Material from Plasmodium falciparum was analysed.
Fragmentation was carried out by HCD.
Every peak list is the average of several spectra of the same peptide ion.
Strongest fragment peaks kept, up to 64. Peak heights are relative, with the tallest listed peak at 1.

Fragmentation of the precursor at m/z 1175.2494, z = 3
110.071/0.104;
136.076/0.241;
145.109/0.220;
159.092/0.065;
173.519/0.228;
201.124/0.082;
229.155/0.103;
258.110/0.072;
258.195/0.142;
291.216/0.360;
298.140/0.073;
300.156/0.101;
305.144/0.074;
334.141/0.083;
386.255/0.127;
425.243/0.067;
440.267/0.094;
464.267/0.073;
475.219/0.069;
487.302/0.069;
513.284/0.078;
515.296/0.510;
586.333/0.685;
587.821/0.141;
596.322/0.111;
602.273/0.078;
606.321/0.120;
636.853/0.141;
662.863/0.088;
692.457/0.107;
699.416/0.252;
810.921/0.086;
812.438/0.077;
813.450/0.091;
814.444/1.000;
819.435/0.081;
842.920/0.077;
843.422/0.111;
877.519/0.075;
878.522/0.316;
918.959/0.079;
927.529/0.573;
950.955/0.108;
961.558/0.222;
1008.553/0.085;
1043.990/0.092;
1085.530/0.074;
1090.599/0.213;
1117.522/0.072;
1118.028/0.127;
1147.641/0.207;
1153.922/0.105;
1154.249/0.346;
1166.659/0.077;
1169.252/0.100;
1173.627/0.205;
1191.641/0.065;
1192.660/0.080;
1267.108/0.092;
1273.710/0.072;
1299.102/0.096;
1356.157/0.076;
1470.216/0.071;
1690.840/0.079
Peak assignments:
291.216	y1
692.457	y3
878.522	y5
513.284	y6(2+)
606.321	y7(2+)
662.863	y8(2+)
842.920	y11(2+)
950.955	y13(2+)
1043.990	y15(2+)
1117.522	y16(2+)
1299.102	y19(2+)
258.195	b1
386.255	b2
515.296	b3
586.333	b4
699.416	b5
814.444	b6
927.529	b7
1090.599	b8
1191.641	b9
961.558	y6-64
1147.641	y7-64
810.921	y11-64(2+)
918.959	y13-64(2+)
1085.530	y16-64(2+)
1267.108	y19-64(2+)
1173.627	b9-18
487.302	a3
1153.922	parent-64(3+)
1169.252	parent-18(3+)
201.124	int. TV
258.110	int. QE
300.156	int. ALD
334.141	int. FGE
136.076	Imm-Y
159.092	Imm-W
145.109	whole tag
843.422	y11(2+) M+1
1118.028	y16(2+) M+1
1154.249	parent-64(3+) M+1
1192.660	b9 M+1
Assignment: (+144.10)-LQEALDLYTVFGETDAC(+57.02)ELWM(+15.99)GEK(+144.10)EK(+144.10) - 90%; else (+144.10)-LQEALDLYTVFGETDAC(+57.02)ELW(+15.99)MGEK(+144.10)EK(+144.10) - 5%
Modified residues: an iTRAQ 4-plex tag on the N-terminus, carbamidomethylation on C17, oxidation on M21, an iTRAQ 4-plex tag on K24 and an iTRAQ 4-plex tag on K26
Formula: C148[13C]9H243N34[15N]3O50S2
Calculated mass: 3522.7264 Da
Share of listed intensity explained: 79%
Bonds covered: 19 of 25
Order taken from the database: G12-E13, T14-D15, A16-E18, G22-E23, K24-E25